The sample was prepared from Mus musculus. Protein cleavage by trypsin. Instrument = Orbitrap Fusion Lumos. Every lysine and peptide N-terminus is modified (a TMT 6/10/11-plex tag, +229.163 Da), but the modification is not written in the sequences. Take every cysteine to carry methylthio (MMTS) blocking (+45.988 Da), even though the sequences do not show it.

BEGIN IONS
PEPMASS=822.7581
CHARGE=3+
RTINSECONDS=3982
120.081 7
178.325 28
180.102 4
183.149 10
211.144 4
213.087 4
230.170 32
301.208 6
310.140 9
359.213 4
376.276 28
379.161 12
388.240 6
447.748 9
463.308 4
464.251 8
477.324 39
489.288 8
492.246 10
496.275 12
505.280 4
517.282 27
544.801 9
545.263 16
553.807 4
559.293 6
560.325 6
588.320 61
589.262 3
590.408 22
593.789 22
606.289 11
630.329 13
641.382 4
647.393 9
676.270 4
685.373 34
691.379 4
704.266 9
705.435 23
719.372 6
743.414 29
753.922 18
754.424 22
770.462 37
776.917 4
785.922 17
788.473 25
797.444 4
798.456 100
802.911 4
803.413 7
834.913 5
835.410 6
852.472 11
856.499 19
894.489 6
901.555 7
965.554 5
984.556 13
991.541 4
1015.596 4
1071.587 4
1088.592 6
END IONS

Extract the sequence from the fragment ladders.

Precursor m/z 822.7581, charge 3+, neutral mass 2465.252 Da.

y-ion series, C-terminus onward, starting at 19.018 (water plus a proton):
y1 376.276: +357.258 = K(+229.16)
y2 477.324: +101.048 = T
y3 590.408: +113.084 = L/I
y4 705.435: +115.027 = D
y5 852.472: +147.037 = M(+15.99)
y6 965.554: +113.082 = L/I
Difference between MH+ and the last y ion: 1500.71 = a stretch that the mass alone does not identify

Here is the b series, read from the N-terminus and starting from a proton (1.007):
b1 301.208: +300.201 = A with the terminal +229.16
b2 388.240: +87.032 = S
b3 517.282: +129.042 = E
b4 588.320: +71.038 = A
b5 685.373: +97.053 = P
b6 798.456: +113.083 = L/I

Joining the ladders at b 798.456 and y 965.554: 703.26 = a stretch that the mass alone does not identify

Sequence with mass gaps: ASEAPL<703.26>LM(+15.99)DLTK. Any L could be I.

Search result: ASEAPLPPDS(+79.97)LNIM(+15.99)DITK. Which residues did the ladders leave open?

The gap of 703.26 is PPDS(+79.97)LN, calculated 703.258.
The peptide's calculated mass is 2465.253 Da.

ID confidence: confident, 99%
Ion assignments:
b6: 798.46
b4: 588.32
y2: 477.32
a6: 770.46
b5: 685.37
whole tag: 230.17
y1: 376.28
b3: 517.28
y5-CH4SO: 788.47
y4: 705.44
y3: 590.41
y12-H3PO4²⁺: 785.92
y5: 852.47
int(PL-CO): 183.15
int(PPDS(+79.97)LN): 704.27
int(PPD): 310.14
a3: 489.29
y6-CH4SO: 901.56
y12-CH4SO²⁺ isotope: 803.41
b2: 388.24
a4: 560.33
y12²⁺ isotope: 835.41
b1: 301.21
y6: 965.55
y12²⁺: 834.91
y7-CH4SO: 1015.60
int(PD): 213.09
y12-CH4SO²⁺: 802.91
int(PL): 211.14